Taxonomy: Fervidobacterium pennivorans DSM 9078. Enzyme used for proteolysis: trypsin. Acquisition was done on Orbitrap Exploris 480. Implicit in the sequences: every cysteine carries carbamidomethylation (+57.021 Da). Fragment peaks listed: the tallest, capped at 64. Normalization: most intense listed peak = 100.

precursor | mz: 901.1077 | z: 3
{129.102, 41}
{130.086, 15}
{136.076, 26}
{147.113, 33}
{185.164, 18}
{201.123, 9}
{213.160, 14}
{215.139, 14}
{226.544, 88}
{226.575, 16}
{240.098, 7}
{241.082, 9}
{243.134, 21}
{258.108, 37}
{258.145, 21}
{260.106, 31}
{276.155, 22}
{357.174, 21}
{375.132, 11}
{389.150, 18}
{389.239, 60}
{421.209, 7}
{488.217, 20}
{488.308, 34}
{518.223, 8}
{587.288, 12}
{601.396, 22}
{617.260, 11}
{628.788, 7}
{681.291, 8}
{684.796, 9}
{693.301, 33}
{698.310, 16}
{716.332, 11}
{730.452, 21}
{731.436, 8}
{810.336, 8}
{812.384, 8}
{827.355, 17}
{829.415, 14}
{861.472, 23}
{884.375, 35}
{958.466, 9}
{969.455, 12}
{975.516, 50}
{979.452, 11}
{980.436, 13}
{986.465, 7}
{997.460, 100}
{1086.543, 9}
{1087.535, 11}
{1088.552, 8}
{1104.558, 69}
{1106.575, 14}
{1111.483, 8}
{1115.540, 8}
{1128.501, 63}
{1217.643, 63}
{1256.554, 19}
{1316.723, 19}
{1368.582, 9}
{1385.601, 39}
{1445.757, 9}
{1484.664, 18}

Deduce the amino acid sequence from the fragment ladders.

For the precursor at m/z 901.1077 in charge state 3+, the neutral mass is 2700.301 Da.

y series, reading in from the C-terminus, initial value water plus a proton (19.018):
y1 147.113: +128.095 = K
y2 276.155: +129.042 = E
y3 389.239: +113.084 = L/I
y4 488.308: +99.069 = V
y5 601.396: +113.088 = L/I
y7 861.472: +260.076 = perhaps E + M (order unknown)
y8 975.516: +114.044 = N
y9 1104.558: +129.042 = E
y10 1217.643: +113.085 = L/I
y11 1316.723: +99.080 = V
y12 1445.757: +129.034 = E
From the final y ion to the full peptide (MH+): 1255.55 = residues left unassigned

Reading the b ions from the N-terminus, with a proton (1.007) as the start:
b 421.209: +420.202 = residues left unassigned
b 698.310: +277.101 = perhaps N + Y (order unknown)
b 827.355: +129.045 = E
b 884.375: +57.020 = G
b 997.460: +113.085 = L/I
b 1128.501: +131.041 = M
b 1256.554: +128.053 = Q
b 1385.601: +129.047 = E
b 1484.664: +99.063 = V

Reading, N- to C-terminus: [gap 420.202][gap 277.101]EGLMQEVLEN[gap 260.076]LVLEK (unresolved stretches are given as masses). Mass does not tell L from I, so L stands for either.

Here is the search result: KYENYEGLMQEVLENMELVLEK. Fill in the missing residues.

- KYE: calculated 420.201, observed 420.202
- NY: calculated 277.106, observed 277.101
- ME: calculated 260.083, observed 260.076
The peptide's calculated mass is 2700.303 Da.

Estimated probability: 99%
Ion assignments: 147.113 [y1 +K]; 276.155 [y2 +E]; 389.239 [y3 +L]; 488.308 [y4 +V]; 601.396 [y5 +L]; 861.472 [y7 +ME]; 975.516 [y8 +N]; 1104.558 [y9 +E]; 1217.643 [y10 +L]; 1316.723 [y11 +V]; 1445.757 [y12 +E]; 421.209 [b3 +KYE]; 698.310 [b5 +NY]; 827.355 [b6 +E]; 884.375 [b7 +G]; 997.460 [b8 +L]; 1128.501 [b9 +M]; 1256.554 [b10 +Q]; 628.788 [b10^2+]; 1385.601 [b11 +E]; 693.301 [b11^2+]; 1484.664 [b12 +V]; 129.102 [y1-18]; 130.086 [y1-17]; 258.145 [y2-18]; 1086.543 [y9-18]; 1087.535 [y9-17]; 518.223 [b4-17]; 681.291 [b5-17]; 810.336 [b6-17]; 979.452 [b8-18]; 980.436 [b8-17]; 1111.483 [b9-17]; 1368.582 [b11-17]; 684.796 [b11-17^2+]; 185.164 [int. VL-28]; 213.160 [int. VL]; 215.139 [int. LE-28]; 240.098 [int. QE-18]; 243.134 [int. LE]; 258.108 [int. QE]; 260.106 [int. MQ]; 357.174 [int. QEV]; 375.132 [int. ENM]; 389.150 [int. MQE]; 488.217 [int. MQEV]; 136.076 [immonium Y]